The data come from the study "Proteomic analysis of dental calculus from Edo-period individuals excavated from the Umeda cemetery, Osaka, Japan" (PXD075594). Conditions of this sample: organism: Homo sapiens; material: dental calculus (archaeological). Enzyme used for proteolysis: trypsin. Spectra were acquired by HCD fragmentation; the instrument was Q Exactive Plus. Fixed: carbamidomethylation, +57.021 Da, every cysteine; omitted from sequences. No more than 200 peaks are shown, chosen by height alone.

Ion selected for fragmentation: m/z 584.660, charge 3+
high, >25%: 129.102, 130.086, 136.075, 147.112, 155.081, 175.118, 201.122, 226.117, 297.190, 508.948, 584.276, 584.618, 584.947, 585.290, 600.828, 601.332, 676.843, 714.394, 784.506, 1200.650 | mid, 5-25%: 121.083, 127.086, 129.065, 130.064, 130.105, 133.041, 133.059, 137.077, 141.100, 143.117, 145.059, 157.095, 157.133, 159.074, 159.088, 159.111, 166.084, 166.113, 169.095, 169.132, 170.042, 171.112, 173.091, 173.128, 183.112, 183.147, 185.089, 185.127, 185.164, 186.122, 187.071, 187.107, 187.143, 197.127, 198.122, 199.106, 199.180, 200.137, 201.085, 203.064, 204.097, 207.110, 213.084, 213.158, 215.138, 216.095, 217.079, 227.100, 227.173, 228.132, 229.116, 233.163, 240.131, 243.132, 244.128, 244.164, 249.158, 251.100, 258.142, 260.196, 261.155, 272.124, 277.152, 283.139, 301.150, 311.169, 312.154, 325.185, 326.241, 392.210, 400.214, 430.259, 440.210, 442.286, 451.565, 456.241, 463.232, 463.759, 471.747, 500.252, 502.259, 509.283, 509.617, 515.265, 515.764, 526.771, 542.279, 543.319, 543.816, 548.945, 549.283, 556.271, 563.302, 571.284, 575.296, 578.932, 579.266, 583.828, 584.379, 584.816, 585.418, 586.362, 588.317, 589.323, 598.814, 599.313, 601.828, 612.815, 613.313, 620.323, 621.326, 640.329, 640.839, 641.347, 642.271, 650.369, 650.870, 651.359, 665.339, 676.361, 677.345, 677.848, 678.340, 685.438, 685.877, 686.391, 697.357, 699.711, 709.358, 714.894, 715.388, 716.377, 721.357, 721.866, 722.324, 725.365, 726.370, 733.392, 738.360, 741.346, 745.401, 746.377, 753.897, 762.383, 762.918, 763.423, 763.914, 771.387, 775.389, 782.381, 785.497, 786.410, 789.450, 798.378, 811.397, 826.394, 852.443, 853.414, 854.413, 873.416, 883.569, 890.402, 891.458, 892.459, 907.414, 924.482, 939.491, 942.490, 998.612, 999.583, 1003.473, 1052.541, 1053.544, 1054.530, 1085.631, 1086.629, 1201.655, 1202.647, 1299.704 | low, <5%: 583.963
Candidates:
1) GAVPGAVN[+0.9840]SDVVVRPSVK - 99%
PTMs: deamidation on N8
Molecular formula: C76H130N22O25
Backbone bonds with an ion: 15 of 17
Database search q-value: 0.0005
Residues whose order the peaks leave open: G1-A2, P15-S16
Annotation:
m/z 129.07: b2+
m/z 129.10: y1-H2O+
m/z 130.09: y1-NH3+
m/z 130.11: y1-H2O+ M+1
m/z 147.11: y1+
m/z 200.14: a3+
m/z 226.12: internal PGA
m/z 228.13: b3+
m/z 297.19: a4+
m/z 325.19: b4+
m/z 430.26: y4+
m/z 440.21: internal PGAVN[+0.9840]
m/z 442.29: y8++
m/z 508.95: y15+++
m/z 509.28: y15+++ M+1
m/z 509.62: y15+++ M+2
m/z 543.32: y10++
m/z 543.82: y10++ M+1
m/z 586.36: y5+
m/z 600.83: y11++
m/z 601.33: y11++ M+1
m/z 601.83: y11++ M+2
m/z 641.35: y12-H2O++
m/z 650.37: y12++
m/z 650.87: y12++ M+1
m/z 685.44: y6+
m/z 685.88: y13++
m/z 714.39: y14++
m/z 714.89: y14++ M+1
m/z 753.90: b16++
m/z 762.92: y15++
m/z 763.42: y15++ M+1
m/z 784.51: y7+
m/z 883.57: y8+
m/z 998.61: y9+
m/z 1085.63: y10+
m/z 1086.63: y10+ M+1
m/z 1200.65: y11+
m/z 1201.66: y11+ M+1
m/z 1299.70: y12+